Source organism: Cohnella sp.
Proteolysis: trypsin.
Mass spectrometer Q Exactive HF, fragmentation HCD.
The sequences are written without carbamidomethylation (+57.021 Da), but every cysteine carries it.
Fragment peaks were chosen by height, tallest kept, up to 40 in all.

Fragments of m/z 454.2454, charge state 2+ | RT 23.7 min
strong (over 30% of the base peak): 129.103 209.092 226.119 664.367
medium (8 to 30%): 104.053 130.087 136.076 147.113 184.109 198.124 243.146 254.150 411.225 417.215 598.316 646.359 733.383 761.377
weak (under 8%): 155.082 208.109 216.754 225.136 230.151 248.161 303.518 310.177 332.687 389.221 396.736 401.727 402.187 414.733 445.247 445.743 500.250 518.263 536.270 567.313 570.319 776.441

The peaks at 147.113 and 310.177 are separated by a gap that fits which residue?
The difference is 163.064, which corresponds to tyrosine (Y), residue mass 163.063.

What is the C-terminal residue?
Lysine (K)

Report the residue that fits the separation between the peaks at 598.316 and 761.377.
Peak-to-peak difference 163.061; matches tyrosine (Y), residue mass 163.063.

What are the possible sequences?
MNRPVYK (prob. 98%)

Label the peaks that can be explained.
104.05  M immonium
129.10  y1-H2O
130.09  y1-NH3
136.08  Y immonium
147.11  y1
310.18  y2
570.32  a5
598.32  b5
733.38  a6
761.38  b6
776.44  y6

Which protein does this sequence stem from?
Uridylate kinase (pyrH, A0ABT6TH71, Cohnella hashimotonis), residues 1 to 7.